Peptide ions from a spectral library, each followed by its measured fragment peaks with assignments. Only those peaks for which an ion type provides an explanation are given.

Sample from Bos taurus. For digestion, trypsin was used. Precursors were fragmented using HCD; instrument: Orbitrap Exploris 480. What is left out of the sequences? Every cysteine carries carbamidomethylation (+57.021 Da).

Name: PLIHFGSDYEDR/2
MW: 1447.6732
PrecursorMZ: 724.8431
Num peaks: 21
110.071 63 Imm-H
120.081 19 Imm-F
136.076 25 Imm-Y
175.119 45 y1
183.149 38 a2
211.144 66 b2
223.155 8 internal IH-CO
251.150 16 internal IH
257.139 12 internal HF-CO
285.135 32 internal HF
290.146 17 y2
324.228 9 b3
433.292 10 a4
461.289 12 b4
563.233 57 y9(2+)
582.252 23 y4
784.312 7 y6
841.332 70 y7
988.400 100 y8
1125.459 63 y9
1238.544 16 y10
Assignment confidence: very high